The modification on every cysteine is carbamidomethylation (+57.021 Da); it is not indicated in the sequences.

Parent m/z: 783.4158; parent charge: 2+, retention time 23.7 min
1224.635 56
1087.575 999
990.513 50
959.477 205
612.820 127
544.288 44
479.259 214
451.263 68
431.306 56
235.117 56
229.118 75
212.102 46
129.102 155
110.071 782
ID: DLLHPTAEEEKRK - fairly high, 90%
Elemental formula: C67H112N20O23 | Mass error: -2.5 ppm | Explained intensity: 91% | Backbone bonds with an ion: 5 of 12 | Organism: Dreissena polymorpha
What each peak is: 431.31 -> y3 +KRK, 990.51 -> y8, 1087.58 -> y9 +P, 544.29 -> y9++, 1224.64 -> y10 +H, 612.82 -> y10++, 229.12 -> b2 +DL, 479.26 -> b4 +LH, 129.10 -> y1-H2O, 451.26 -> a4, 235.12 -> internal-HP, 110.07 -> imm H

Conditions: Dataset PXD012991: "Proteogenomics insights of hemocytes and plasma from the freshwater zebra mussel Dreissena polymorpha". Sample origin: Dreissena polymorpha. Protease used: trypsin. The instrument was Q Exactive.